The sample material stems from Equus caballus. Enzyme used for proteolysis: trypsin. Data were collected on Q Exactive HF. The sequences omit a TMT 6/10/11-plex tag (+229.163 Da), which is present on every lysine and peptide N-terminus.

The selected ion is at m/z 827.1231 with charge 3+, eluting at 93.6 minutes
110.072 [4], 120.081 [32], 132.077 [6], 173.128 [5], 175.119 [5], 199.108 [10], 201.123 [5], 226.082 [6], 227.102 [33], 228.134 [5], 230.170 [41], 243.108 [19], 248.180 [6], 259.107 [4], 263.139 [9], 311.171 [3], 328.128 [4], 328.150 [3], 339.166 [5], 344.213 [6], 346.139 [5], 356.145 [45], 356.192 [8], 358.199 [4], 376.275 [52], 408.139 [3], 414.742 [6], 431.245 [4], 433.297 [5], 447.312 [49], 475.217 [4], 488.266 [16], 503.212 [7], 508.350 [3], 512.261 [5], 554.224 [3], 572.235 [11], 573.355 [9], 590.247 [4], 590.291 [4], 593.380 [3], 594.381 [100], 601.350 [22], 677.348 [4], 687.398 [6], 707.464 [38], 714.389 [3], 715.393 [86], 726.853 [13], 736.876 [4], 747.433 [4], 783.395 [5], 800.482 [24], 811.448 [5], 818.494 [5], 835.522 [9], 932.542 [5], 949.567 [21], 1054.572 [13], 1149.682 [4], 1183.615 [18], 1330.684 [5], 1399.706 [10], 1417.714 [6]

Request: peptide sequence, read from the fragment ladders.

From precursor m/z 827.1231 and charge 3+, the neutral mass comes to 2478.347 Da.

y ladder, starting at 19.018 for water plus a proton, read from the C-terminus:
y1 376.275: +357.257 = K(+229.16)
y2 447.312: +71.037 = A
y3 594.381: +147.069 = F
y4 707.464: +113.083 = L/I
y5 835.522: +128.058 = Q
y6 949.567: +114.045 = N
y8 1149.682: +200.115 = maybe L/I + S, or T + V; order not shown
Last y ion to MH+: 1329.67 = a gap, left open

Starting from a proton (1.007), the b series reads from the N-terminus:
b1 344.213: +343.206 = N with the terminal +229.16
b2 431.245: +87.032 = S
b3 488.266: +57.021 = G
b4 601.350: +113.084 = L/I
b5 715.393: +114.043 = N
b? 1054.572: +339.179 = a gap, left open
b? 1183.615: +129.043 = E
b? 1330.684: +147.069 = F
b? 1417.714: +87.030 = S

From b 1417.714, y 949.567 and the neutral mass: 113.08 = L/I

Result: NSGLN(339.179 Da)EFSLNQLFAK, incomplete where a mass is shown. Leu and Ile weigh the same, so both are written L.

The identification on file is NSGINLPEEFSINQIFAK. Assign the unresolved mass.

The gap of 339.179 is LPE, calculated 339.179.
Whole peptide: calculated 2478.352 Da, measured 2478.347.

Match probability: 0.99
Assigned peaks: 376.275 -> y1, 447.312 -> y2, 594.381 -> y3, 707.464 -> y4, 835.522 -> y5, 949.567 -> y6, 1149.682 -> y8, 344.213 -> b1, 431.245 -> b2, 488.266 -> b3, 601.350 -> b4, 715.393 -> b5, 1054.572 -> b8, 1183.615 -> b9, 1330.684 -> b10, 1417.714 -> b11, 818.494 -> y5-NH3, 932.542 -> y6-NH3, 811.448 -> b6-NH3, 1399.706 -> b11-H2O, 573.355 -> a4, 687.398 -> a5, 173.128 -> internal SI-CO, 199.108 -> internal PE-CO, 201.123 -> internal SI, 227.102 -> internal PE, 228.134 -> internal IN, 243.108 -> internal NQ, 356.145 -> internal PEE, 356.192 -> internal INQ, 503.212 -> internal PEEF, 590.247 -> internal PEEFS, 120.081 -> imm. F, 230.170 -> tag ion